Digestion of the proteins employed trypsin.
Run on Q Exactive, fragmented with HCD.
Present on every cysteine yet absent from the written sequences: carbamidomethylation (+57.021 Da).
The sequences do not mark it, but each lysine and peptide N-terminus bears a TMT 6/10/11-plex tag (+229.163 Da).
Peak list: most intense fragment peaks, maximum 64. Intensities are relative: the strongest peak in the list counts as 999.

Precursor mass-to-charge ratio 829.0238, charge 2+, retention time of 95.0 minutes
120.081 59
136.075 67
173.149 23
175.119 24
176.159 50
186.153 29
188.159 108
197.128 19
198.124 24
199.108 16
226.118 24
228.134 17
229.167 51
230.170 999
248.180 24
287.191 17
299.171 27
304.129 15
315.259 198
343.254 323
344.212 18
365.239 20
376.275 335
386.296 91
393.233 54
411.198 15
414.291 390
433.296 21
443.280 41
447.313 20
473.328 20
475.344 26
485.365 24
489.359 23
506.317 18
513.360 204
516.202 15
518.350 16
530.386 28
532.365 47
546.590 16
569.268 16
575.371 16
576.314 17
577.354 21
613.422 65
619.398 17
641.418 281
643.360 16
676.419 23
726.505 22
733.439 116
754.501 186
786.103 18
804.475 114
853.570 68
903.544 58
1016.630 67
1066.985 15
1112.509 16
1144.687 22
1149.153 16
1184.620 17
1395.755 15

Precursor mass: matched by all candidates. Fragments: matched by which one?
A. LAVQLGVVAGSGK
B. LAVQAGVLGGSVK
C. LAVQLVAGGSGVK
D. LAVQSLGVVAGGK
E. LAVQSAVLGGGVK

Answer C: LAVQLVAGGSGVK. How many b and y ions does each candidate match? 11 for A, 10 for B, 16 for C, 8 for D and 9 for E.

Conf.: 99%
Identified fragments: 228.134 -> int VQ, 230.170 -> intact tag, 299.171 -> int AVQ, 315.259 -> a1, 343.254 -> b1, 376.275 -> y1, 386.296 -> a2, 414.291 -> b2, 475.344 -> y2, 485.365 -> a3, 513.360 -> b3, 532.365 -> y3, 613.422 -> a4, 619.398 -> y4, 641.418 -> b4, 676.419 -> y5, 726.505 -> a5, 733.439 -> y6, 754.501 -> b5, 804.475 -> y7, 853.570 -> b6, 903.544 -> y8, 1016.630 -> y9, 1144.687 -> y10